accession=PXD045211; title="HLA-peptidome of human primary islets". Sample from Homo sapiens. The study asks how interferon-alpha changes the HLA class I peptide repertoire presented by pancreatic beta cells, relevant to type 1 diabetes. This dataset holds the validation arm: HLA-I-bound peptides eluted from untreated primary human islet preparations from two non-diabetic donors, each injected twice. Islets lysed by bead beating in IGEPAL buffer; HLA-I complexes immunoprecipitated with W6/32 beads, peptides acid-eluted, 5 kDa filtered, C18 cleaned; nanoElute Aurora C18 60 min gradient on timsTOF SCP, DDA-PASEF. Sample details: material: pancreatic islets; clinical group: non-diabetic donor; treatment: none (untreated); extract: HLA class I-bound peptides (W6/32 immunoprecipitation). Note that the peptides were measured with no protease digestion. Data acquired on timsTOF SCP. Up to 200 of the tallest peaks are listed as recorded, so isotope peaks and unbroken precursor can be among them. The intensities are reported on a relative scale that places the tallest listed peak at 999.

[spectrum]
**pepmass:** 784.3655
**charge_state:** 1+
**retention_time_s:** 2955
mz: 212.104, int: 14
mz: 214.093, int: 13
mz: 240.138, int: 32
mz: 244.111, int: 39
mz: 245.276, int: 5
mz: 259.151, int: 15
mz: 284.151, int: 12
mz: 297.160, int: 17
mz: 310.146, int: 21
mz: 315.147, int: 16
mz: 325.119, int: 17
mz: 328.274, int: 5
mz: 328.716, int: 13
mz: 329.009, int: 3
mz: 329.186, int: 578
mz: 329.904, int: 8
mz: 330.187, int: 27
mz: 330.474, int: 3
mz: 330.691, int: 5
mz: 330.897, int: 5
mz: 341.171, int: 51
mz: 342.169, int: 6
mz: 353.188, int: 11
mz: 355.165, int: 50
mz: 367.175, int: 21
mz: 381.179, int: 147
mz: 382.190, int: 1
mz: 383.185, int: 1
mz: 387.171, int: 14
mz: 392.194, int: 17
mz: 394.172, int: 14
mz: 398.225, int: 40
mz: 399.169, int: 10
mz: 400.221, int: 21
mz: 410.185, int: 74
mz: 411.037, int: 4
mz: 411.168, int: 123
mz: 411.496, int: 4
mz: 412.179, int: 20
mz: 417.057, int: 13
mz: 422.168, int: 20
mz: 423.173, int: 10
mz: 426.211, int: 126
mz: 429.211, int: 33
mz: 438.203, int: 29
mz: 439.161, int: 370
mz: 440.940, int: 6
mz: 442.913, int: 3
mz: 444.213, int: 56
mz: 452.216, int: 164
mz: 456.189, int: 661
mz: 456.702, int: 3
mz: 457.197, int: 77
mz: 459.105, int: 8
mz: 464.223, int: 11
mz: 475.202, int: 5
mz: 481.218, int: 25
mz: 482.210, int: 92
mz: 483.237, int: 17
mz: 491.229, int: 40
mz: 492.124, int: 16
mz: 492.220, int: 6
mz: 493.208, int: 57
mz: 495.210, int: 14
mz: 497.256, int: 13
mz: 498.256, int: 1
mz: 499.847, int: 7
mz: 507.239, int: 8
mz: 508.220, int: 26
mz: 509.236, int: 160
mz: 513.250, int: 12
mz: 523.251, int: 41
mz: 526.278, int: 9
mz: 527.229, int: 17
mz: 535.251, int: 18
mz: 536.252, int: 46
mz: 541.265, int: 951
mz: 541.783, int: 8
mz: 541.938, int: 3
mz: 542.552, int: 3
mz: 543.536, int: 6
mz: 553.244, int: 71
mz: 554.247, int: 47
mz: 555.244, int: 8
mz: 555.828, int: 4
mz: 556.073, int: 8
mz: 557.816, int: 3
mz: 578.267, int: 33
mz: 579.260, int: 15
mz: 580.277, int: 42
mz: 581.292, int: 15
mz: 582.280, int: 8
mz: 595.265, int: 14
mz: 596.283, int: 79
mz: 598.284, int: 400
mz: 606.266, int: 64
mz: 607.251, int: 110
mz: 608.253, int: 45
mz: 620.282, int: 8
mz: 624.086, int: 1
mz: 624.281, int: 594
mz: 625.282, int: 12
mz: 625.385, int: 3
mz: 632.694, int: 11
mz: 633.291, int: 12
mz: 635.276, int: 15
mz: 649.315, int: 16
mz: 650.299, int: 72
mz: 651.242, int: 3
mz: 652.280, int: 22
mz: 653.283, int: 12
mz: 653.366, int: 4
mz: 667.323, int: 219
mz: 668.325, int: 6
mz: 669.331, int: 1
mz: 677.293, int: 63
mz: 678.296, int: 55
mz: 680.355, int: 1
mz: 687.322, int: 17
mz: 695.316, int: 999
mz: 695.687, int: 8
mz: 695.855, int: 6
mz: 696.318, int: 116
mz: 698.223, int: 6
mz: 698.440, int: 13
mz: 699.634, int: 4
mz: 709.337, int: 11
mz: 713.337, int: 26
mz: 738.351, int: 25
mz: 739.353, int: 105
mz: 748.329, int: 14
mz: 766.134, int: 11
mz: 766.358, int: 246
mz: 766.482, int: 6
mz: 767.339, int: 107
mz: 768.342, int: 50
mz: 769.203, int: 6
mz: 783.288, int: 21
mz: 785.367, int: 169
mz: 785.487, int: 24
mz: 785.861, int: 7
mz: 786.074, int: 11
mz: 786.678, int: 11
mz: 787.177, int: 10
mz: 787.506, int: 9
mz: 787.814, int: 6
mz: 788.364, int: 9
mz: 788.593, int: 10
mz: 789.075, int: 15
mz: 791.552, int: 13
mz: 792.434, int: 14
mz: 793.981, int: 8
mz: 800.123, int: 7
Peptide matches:
- WGPDPAAA (confident, 99%)
Monoisotopic mass: 783.3552 Da
Explained intensity: 70%
Bonds covered: 7 of 7
Measured neutral mass: 783.358 Da
Residues whose order the peaks leave open: none
Annotation:
240.138 → internal-PAA
244.111 → b2+
310.146 → internal-PDP
329.186 → y4+
330.187 → y4+ M+1
341.171 → b3+
342.169 → b3+ M+1
355.165 → internal-DPAA
381.179 → internal-PDPA
426.211 → y5-H2O+
444.213 → y5+
452.216 → internal-PDPAA
456.189 → b4+
457.197 → b4+ M+1
523.251 → y6-H2O+
541.265 → y6+
553.244 → b5+
554.247 → b5+ M+1
555.244 → b5+ M+2
580.277 → y7-H2O+
596.283 → a6+
598.284 → y7+
606.266 → b6-H2O+
624.281 → b6+
625.282 → b6+ M+1
667.323 → a7+
668.325 → a7+ M+1
669.331 → a7+ M+2
677.293 → b7-H2O+
678.296 → b7-H2O+ M+1
695.316 → b7+
696.318 → b7+ M+1
766.358 → parent-H2O+
767.339 → parent-NH3+
768.342 → parent-NH3+ M+1